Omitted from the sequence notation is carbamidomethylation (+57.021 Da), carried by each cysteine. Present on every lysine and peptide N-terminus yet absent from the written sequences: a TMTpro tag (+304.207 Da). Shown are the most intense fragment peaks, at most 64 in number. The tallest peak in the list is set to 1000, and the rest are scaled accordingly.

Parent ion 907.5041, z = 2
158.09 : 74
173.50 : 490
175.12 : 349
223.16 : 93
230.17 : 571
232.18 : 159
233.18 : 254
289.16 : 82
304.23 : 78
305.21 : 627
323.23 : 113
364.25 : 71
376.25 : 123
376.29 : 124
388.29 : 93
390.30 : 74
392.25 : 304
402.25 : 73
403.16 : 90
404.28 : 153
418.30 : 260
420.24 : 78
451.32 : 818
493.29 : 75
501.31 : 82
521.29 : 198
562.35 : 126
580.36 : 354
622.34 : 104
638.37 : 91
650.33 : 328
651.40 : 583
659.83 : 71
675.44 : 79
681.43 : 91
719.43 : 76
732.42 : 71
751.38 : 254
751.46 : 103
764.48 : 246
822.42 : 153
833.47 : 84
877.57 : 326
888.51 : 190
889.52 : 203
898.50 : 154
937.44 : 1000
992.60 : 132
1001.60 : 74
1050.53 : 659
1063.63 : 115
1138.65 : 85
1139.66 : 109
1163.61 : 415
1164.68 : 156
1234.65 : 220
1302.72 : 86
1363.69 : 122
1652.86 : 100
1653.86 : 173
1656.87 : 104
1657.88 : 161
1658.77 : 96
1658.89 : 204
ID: SEETADLLAEK, probability 99%
Calculated monoisotopic mass: 1812.9966 Da
Bond coverage: 10 of 10
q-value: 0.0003
Source protein: Merlin (Nf2, Q63648)
Observed mass: 1812.994 Da
Residues the ladder does not order: none
Assigned peaks:
y(1)	451.32
y(2)	580.36
y(3)	651.40
y(4)	764.48
y(5)	877.57
y(6)	992.60
y(7)	1063.63
y(8)	1164.68
b(1)	392.25
b(2)	521.29
b(3)	650.33
b(4)	751.38
b(5)	822.42
b(6)	937.44
b(7)	1050.53
b(8)	1163.61
b(9)	1234.65
b(10)	1363.69
y(2)-H2O	562.35
a(1)	364.25
a(2)	493.29
a(3)	622.34
precursor-H2O++	898.50
tag ion	305.21

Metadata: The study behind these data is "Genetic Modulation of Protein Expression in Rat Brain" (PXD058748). Organism: Rattus norvegicus. Experimental condition: material: whole brain. Enzyme used for proteolysis: trypsin. Setup: Orbitrap Fusion, HCD.